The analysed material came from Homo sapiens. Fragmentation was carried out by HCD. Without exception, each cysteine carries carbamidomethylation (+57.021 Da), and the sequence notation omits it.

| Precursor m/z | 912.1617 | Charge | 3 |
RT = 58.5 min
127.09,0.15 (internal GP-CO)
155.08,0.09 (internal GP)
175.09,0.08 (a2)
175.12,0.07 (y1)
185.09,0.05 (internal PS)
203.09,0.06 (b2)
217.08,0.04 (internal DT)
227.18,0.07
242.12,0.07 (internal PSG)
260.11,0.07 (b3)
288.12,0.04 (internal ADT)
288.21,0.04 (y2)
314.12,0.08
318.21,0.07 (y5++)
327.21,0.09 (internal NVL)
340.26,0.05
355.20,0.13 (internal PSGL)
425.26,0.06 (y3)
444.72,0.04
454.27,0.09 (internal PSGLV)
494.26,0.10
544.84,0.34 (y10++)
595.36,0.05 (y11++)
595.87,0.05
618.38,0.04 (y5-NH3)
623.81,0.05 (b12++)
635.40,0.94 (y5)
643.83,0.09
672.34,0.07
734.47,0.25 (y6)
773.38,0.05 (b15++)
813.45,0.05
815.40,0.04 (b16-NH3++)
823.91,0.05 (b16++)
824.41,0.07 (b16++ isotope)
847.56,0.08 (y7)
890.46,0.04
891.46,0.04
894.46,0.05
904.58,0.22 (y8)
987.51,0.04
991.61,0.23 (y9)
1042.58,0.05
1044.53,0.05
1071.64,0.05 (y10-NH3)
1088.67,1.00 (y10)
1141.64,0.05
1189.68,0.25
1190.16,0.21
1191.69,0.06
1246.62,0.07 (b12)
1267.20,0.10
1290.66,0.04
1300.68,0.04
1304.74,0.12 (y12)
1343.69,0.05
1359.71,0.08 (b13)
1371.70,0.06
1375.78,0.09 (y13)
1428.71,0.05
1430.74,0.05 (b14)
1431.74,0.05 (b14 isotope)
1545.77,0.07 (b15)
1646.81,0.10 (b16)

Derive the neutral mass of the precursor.
2733.463 Da, from (m/z − 1.00728) × 3.

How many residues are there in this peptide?
A total of 26 residues.

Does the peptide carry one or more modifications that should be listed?
No modification to report.

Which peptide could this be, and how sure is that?
1. AMGPPPTPHFNVLADTPSGLVPLHLR: very strong, 99%

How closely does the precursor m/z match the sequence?
Using the theoretical m/z of 912.1548, one obtains an error of +7.6 ppm.